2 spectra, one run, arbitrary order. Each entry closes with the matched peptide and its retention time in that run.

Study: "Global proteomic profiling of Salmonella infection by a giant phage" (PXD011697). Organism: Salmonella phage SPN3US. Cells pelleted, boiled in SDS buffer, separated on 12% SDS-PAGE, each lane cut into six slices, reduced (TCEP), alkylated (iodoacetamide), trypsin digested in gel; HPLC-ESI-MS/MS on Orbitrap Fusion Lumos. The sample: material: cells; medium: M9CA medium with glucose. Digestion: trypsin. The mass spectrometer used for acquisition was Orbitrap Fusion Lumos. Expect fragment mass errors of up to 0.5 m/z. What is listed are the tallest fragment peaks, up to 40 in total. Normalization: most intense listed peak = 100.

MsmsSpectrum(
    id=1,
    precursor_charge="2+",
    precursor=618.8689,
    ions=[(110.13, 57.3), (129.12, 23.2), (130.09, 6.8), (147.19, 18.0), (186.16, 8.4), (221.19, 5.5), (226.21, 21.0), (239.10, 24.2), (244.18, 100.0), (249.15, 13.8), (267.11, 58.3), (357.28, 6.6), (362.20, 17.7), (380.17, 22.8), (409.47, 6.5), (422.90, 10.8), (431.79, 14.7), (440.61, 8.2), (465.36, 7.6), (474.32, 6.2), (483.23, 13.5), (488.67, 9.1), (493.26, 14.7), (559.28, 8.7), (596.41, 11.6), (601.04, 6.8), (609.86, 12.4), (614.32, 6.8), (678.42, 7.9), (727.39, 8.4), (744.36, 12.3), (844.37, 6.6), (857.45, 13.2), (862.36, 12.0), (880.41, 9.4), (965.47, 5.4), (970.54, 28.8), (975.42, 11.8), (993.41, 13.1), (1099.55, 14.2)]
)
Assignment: HEIIK(cam)TTLPK
How sure: fairly high, 90%
Ions assigned:
* 147.19 = y1
* 244.18 = y2
* 357.28 = y3
* 559.28 = y5
* 744.36 = y6
* 857.45 = y7
* 970.54 = y8
* 1099.55 = y9
* 267.11 = b2
* 380.17 = b3
* 493.26 = b4
* 678.42 = b5
* 880.41 = b7
* 993.41 = b8
* 129.12 = y1-H2O
* 226.21 = y2-H2O
* 727.39 = y6-NH3
* 249.15 = b2-H2O
* 362.20 = b3-H2O
* 862.36 = b7-H2O
* 975.42 = b8-H2O
* 239.10 = a2
* 465.36 = a4
* 965.47 = a8
* 609.86 = prec-H2O++
tR = 40.2 min

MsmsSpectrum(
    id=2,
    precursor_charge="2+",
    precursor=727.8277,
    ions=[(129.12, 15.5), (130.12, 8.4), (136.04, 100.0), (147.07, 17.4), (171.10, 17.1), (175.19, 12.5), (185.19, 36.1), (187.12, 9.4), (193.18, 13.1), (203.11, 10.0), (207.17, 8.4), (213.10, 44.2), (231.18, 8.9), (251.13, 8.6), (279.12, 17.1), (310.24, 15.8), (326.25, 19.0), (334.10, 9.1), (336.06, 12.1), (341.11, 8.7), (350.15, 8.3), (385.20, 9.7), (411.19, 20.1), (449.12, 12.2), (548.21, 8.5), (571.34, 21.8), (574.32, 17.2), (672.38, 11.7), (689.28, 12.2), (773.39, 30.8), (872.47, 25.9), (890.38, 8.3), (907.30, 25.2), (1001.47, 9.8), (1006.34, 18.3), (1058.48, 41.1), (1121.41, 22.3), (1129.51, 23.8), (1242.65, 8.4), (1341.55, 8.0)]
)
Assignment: LGYDVW(diox)DYTYK
How sure: fairly high, 90%
Ions assigned:
* 147.07 = y1
* 310.24 = y2
* 411.19 = y3
* 574.32 = y4
* 689.28 = y5
* 907.30 = y6
* 1006.34 = y7
* 1121.41 = y8
* 1341.55 = y10
* 171.10 = b2
* 334.10 = b3
* 449.12 = b4
* 548.21 = b5
* 129.12 = y1-H2O
* 890.38 = y6-NH3
* 136.04 = Imm-Y
tR = 64.7 min